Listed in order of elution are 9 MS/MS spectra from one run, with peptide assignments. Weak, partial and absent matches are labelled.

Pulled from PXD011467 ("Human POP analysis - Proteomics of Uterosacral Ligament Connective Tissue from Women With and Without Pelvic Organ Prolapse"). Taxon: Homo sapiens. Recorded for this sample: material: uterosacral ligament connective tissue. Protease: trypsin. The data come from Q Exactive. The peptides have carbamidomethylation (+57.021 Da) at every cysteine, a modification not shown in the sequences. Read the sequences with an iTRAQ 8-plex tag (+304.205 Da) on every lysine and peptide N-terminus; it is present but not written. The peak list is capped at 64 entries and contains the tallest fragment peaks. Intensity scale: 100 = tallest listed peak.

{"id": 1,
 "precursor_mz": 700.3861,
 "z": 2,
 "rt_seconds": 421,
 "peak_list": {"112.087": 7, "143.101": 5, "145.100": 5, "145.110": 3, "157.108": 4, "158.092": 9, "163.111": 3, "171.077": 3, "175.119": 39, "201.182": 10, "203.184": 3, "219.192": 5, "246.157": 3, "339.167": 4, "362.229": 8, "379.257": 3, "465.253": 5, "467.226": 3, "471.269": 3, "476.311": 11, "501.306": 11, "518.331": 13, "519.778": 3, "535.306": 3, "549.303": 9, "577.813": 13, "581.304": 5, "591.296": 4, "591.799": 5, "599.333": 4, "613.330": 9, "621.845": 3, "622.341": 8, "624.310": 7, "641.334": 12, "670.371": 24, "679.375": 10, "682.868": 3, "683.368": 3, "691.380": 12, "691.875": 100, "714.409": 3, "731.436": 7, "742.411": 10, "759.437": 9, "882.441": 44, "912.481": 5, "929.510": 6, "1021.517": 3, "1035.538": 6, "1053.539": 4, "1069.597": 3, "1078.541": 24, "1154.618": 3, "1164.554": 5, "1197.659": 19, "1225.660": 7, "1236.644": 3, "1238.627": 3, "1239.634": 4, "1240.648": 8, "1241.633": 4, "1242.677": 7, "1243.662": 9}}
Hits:
1. GRP[Oxidation]GAP[Oxidation]GPAGAR (fair)
Measured neutral mass: 1398.758 Da
Identified fragments: 175.119 y1, 246.157 y2, 471.269 y5, 641.334 y7, 882.441 y10, 519.778 y11^2, 362.229 b1, 518.331 b2, 759.437 b5, 929.510 b7, 465.253 b7^2, 549.303 b9^2, 1154.618 b10, 577.813 b10^2, 1225.660 b11, 613.330 b11^2, 157.108 y1-18, 158.092 y1-17, 624.310 y7-17, 1021.517 y11-17, 501.306 b2-17, 742.411 b5-17, 912.481 b7-17, 1197.659 a11, 691.380 parent-18^2, 691.875 parent-17^2, 171.077 int P[Oxidation]G, 339.167 int AP[Oxidation]GP, 467.226 int P[Oxidation]GPAGA, 112.087 immonium R-17

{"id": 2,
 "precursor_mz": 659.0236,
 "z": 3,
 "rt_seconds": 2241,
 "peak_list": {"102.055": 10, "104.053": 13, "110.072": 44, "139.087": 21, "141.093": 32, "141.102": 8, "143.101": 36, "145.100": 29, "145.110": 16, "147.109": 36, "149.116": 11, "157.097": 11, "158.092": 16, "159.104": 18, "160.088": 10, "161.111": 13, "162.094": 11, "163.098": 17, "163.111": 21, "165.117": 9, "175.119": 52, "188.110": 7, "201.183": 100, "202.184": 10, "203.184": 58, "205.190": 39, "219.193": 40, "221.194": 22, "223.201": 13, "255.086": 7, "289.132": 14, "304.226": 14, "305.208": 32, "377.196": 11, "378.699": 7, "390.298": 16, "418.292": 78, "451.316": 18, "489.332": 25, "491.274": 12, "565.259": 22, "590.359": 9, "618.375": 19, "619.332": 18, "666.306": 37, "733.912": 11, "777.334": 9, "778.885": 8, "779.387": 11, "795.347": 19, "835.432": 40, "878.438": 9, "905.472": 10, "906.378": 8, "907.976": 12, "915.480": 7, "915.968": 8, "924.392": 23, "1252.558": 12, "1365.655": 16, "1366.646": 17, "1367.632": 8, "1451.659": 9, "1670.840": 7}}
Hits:
1. LAEKEETGMAMR selected as M+1 (firm)
Modified residues: only the fixed ones | Calculated monoisotopic mass: 1973.0535 Da | Organism: Homo sapiens | Measured neutral mass: 1974.049 Da (M+1 peak)
Identified fragments: 175.119 y1, 377.196 y3, 565.259 y5, 666.306 y6, 795.347 y7, 924.392 y8, 778.885 y11^2, 418.292 b1, 489.332 b2, 618.375 b3, 590.359 b5^2, 733.912 b8^2, 158.092 y1-17, 289.132 y2-17, 777.334 y7-18, 906.378 y8-18, 390.298 a1, 102.055 immonium E, 104.053 immonium M, 779.387 y11^2 isotope

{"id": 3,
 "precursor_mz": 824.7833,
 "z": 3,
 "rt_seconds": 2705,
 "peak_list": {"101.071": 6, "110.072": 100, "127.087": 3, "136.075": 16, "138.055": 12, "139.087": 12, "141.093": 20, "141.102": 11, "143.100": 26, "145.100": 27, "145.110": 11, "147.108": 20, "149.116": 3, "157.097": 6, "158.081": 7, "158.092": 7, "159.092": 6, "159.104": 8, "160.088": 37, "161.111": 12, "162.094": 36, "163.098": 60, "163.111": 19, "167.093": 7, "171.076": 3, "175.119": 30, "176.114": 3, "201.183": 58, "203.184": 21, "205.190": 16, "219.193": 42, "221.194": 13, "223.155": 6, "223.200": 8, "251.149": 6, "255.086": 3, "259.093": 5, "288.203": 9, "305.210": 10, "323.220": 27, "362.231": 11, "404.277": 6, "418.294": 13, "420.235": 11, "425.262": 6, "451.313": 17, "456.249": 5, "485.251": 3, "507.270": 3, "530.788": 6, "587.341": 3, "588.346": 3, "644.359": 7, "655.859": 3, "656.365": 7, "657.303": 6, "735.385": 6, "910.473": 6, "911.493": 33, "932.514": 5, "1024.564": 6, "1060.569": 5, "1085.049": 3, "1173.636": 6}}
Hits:
1. DHVYLQLHHLPPEQLATR selected as M+1 (firm)
Modified residues: only the fixed ones | Calculated monoisotopic mass: 2470.3388 Da | Organism: Homo sapiens | Measured neutral mass: 2471.328 Da (M+1 peak)
Identified fragments: 175.119 y1, 588.346 y5, 911.493 y8, 456.249 y8^2, 1024.564 y9, 420.235 b1, 656.365 b3, 932.514 b5, 1060.569 b6, 530.788 b6^2, 1173.636 b7, 655.859 b8^2, 158.092 y1-17, 101.071 immonium Q, 110.072 immonium H, 136.075 immonium Y, 305.210 intact tag

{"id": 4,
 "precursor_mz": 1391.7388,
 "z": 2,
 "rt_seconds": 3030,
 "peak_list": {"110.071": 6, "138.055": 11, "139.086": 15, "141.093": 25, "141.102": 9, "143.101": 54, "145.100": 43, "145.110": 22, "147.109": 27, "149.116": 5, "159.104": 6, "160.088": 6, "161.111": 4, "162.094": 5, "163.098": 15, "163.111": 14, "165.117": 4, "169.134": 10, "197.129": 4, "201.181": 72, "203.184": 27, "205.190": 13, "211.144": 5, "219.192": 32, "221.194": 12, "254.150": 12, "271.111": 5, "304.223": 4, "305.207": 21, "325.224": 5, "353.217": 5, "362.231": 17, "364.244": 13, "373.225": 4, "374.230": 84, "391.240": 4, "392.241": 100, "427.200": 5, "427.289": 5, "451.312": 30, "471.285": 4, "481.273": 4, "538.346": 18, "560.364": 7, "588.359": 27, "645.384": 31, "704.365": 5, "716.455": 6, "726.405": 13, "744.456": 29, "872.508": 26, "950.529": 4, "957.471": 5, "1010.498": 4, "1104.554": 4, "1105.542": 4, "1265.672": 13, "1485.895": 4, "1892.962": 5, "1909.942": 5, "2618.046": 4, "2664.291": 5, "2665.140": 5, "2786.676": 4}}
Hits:
1. SPVGVQPILNEHTFCAGMSK selected as M+2 (good)
2. SPVGVQPILN[Deamidated]EHTFCAGMSK selected as M+1 (speculative)
Either deamidation, or the instrument picked a heavier isotope.
Modified residues: only the fixed ones | Calculated monoisotopic mass: 2779.4611 Da | Organism: Homo sapiens | Measured neutral mass: 2781.463 Da (M+2 peak)
Identified fragments, assuming the first: 451.312 y1, 538.346 y2, 726.405 y4, 957.471 y6, 1104.554 y7, 392.241 b1, 588.359 b3, 645.384 b4, 744.456 b5, 872.508 b6, 1010.498 y15-17^2, 471.285 b2-18, 364.244 a1, 560.364 a3, 716.455 a5, 254.150 int PVG, 353.217 int PVGV, 481.273 int PVGVQ, 704.365 int PILNEH, 110.071 immonium H, 305.207 intact tag

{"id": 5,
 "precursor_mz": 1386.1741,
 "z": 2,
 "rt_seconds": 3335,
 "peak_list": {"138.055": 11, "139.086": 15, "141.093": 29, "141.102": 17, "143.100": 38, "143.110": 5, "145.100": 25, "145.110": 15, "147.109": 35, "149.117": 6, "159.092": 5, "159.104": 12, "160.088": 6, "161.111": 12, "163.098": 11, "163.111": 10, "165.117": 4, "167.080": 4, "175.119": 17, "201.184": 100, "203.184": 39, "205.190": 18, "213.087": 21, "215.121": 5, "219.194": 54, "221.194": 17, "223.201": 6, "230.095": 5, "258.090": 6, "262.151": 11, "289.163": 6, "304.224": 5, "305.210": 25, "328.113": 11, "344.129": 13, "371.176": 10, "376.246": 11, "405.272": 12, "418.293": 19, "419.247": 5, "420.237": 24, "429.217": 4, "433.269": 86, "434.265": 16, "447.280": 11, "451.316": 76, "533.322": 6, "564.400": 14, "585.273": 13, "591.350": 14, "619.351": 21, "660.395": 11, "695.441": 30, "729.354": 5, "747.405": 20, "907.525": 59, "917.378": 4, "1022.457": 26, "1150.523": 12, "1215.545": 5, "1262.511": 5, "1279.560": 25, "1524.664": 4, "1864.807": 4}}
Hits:
1. QWQCDQEPCLVDPDMIK selected as M+1 (firm)
Modified residues: only the fixed ones | Calculated monoisotopic mass: 2769.3386 Da | Organism: Homo sapiens | Measured neutral mass: 2770.334 Da (M+1 peak)
Identified fragments: 451.316 y1, 564.400 y2, 695.441 y3, 907.525 y5, 433.269 b1, 619.351 b2, 747.405 b3, 1022.457 b5, 1150.523 b6, 1279.560 b7, 405.272 a1, 591.350 a2, 328.113 int DPD, 344.129 int PDM, 371.176 int PCL, 159.092 immonium W, 305.210 intact tag

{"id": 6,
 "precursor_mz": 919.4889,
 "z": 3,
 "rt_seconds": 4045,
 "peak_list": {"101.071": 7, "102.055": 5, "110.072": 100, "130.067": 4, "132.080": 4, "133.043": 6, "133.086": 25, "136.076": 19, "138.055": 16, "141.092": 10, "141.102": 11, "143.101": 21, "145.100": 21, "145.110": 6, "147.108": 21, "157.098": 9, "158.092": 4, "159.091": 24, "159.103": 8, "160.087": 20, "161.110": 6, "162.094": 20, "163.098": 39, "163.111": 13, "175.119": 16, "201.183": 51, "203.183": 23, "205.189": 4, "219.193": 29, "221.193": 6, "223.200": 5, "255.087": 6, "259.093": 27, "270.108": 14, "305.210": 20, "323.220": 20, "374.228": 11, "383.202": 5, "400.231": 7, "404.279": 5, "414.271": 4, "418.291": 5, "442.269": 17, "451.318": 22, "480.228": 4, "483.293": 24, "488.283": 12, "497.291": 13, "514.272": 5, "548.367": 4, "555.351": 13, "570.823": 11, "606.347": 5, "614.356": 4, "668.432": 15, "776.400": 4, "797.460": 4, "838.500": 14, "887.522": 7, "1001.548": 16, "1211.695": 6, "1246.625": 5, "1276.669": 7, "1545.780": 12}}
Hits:
1. HLISTHFAPGDFQGFALVNPQR (firm)
Modified residues: only the fixed ones | Calculated monoisotopic mass: 2755.4501 Da | Organism: Homo sapiens | Measured neutral mass: 2755.445 Da
Identified fragments: 175.119 y1, 400.231 y3, 514.272 y4, 797.460 y7, 1001.548 y9, 1276.669 y11, 1545.780 y14, 442.269 b1, 555.351 b2, 668.432 b3, 497.291 b6^2, 570.823 b7^2, 1211.695 b8, 606.347 b8^2, 158.092 y1-17, 383.202 y3-17, 838.500 b5-18, 488.283 b6-18^2, 414.271 a1, 270.108 int PGD, 101.071 immonium Q, 110.072 immonium H, 305.210 intact tag

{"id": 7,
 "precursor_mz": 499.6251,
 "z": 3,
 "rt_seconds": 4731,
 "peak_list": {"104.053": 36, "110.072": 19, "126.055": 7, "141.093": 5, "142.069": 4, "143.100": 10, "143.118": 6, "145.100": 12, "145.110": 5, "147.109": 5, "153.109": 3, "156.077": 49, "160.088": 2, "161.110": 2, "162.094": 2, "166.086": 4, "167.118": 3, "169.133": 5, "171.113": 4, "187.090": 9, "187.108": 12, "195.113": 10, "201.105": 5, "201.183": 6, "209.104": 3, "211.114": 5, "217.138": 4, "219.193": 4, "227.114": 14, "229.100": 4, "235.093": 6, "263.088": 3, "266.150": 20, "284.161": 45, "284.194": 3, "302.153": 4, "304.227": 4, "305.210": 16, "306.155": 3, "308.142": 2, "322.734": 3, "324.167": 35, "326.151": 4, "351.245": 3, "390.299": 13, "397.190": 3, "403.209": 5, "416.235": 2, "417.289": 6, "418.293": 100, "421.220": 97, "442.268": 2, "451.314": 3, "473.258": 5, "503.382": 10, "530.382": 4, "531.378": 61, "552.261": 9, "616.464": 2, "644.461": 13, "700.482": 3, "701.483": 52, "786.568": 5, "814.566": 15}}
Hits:
1. LILGLMMPPAH (firm)
Modified residues: only the fixed ones | Calculated monoisotopic mass: 1495.8562 Da | Organism: Homo sapiens | Measured neutral mass: 1495.853 Da
Identified fragments: 156.077 y1, 227.114 y2, 324.167 y3, 421.220 y4, 211.114 y4^2, 552.261 y5, 418.293 b1, 531.378 b2, 644.461 b3, 701.483 b4, 814.566 b5, 209.104 y2-18, 306.155 y3-18, 403.209 y4-18, 390.299 a1, 503.382 a2, 616.464 a3, 143.118 int LG-28, 167.118 int PP-28, 171.113 int LG, 195.113 int PP, 201.105 int MP-28, 229.100 int MP, 235.093 int MM-28, 263.088 int MM, 266.150 int PPA, 284.194 int ILG, 302.153 int GLM, 326.151 int MPP, 397.190 int MPPA, 104.053 immonium M, 110.072 immonium H

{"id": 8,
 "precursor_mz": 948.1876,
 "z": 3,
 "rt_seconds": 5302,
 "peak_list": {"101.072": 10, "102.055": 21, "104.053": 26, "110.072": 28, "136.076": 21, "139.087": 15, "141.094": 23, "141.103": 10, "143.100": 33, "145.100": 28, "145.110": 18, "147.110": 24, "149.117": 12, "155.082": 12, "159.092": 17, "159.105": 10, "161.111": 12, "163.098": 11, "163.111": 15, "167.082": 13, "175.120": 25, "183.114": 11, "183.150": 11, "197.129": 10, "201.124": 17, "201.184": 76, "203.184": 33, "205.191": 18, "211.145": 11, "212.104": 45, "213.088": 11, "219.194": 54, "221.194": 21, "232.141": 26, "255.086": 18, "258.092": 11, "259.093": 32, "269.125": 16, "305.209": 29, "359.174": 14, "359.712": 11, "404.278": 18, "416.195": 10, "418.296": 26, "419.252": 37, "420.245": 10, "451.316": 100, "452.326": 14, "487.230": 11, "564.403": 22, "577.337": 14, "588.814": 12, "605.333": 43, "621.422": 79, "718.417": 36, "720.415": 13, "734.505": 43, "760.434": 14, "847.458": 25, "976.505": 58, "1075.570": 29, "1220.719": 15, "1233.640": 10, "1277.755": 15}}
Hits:
1. NWIEEVTGMSIGPNFQLGLK selected as M+1 (firm)
Modified residues: only the fixed ones | Calculated monoisotopic mass: 2840.5356 Da | Organism: Homo sapiens | Measured neutral mass: 2841.541 Da (M+1 peak)
Identified fragments: 451.316 y1, 564.403 y2, 621.422 y3, 734.505 y4, 1220.719 y8, 1277.755 y9, 419.252 b1, 605.333 b2, 718.417 b3, 847.458 b4, 976.505 b5, 1075.570 b6, 1233.640 b8, 577.337 a2, 269.125 int GPN, 416.195 int GPNF, 487.230 int PNFQ, 101.072 immonium Q, 102.055 immonium E, 104.053 immonium M, 159.092 immonium W, 305.209 intact tag

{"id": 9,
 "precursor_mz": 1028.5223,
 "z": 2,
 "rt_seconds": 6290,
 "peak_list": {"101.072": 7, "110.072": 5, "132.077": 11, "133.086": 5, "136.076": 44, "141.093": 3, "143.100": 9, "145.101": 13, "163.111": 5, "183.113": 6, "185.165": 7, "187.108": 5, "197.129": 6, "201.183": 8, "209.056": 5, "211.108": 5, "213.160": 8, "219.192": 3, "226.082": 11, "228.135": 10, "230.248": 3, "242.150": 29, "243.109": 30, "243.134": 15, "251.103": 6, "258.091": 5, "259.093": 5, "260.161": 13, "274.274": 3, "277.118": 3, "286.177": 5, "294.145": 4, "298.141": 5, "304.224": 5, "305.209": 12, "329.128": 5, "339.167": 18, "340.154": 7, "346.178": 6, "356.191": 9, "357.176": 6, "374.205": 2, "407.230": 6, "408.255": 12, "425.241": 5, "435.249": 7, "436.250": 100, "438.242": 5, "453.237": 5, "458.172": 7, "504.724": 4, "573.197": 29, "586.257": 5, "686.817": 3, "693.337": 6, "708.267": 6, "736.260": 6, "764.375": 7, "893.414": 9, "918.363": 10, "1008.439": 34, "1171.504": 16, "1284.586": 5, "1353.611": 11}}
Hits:
1. MPCAEDYLSVVLNQL (firm)
Modified residues: only the fixed ones | Calculated monoisotopic mass: 2055.0324 Da | Organism: Homo sapiens | Measured neutral mass: 2055.030 Da
Identified fragments: 260.161 y2, 374.205 y3, 436.250 b1, 693.337 b3, 764.375 b4, 893.414 b5, 1008.439 b6, 1171.504 b7, 1284.586 b8, 242.150 y2-18, 243.134 y2-17, 356.191 y3-18, 357.176 y3-17, 1353.611 b9-18, 408.255 a1, 185.165 int VL-28, 187.108 int SV, 213.160 int VL, 228.135 int LN, 243.109 int NQ, 258.091 int PC, 286.177 int SVV, 329.128 int PCA, 458.172 int PCAE, 573.197 int PCAED, 736.260 int PCAEDY, 101.072 immonium Q, 136.076 immonium Y, 305.209 intact tag